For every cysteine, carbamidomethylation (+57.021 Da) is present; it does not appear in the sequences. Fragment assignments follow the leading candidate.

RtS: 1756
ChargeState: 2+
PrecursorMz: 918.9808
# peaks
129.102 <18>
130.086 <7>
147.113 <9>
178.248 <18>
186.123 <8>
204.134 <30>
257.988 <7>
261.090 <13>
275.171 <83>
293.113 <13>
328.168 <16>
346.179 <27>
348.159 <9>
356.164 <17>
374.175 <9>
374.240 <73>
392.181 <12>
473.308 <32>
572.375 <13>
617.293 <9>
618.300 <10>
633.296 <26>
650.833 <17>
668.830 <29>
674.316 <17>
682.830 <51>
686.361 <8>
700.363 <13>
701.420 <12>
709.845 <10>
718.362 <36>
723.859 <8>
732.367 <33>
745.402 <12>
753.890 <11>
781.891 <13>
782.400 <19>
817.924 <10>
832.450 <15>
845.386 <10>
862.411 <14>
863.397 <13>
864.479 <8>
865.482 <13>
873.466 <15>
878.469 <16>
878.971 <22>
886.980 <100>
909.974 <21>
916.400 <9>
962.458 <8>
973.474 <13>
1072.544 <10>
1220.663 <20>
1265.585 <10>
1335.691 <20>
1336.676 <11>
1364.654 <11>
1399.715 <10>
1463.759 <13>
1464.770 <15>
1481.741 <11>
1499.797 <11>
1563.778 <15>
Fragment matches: y1-H2O 129.10, y1-NH3 130.09, y1 147.11, y2-H2O 186.12, y2 204.13, b2 261.09, y3 275.17, int(YE) 293.11, a3 346.18, b3-H2O 356.16, b3 374.18, y4 374.24, int(YEV) 392.18, y5 473.31, y6 572.38, b5 617.29, b10++ 633.30, b11-NH3++ 674.32, b11++ 682.83, y7 701.42, b12-NH3++ 723.86, b12++ 732.37, b13++ 781.89, b13++ isotope 782.40, y15++ 832.45, b7 845.39, y8 864.48, precursor-H2O++ 909.97, b8 973.47, y11 1220.66, b10 1265.59, y12 1335.69, b11 1364.65
Possible peptides:
- [Acetyl]-MSIKDNNKYEVVVAGK | 60%
Precursor neutral mass: 1835.947 Da

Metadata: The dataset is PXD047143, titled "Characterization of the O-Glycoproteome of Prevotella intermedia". Sample from Prevotella intermedia ATCC 25611 = DSM 20706. Digest: trypsin. Data were collected on Orbitrap Fusion Lumos.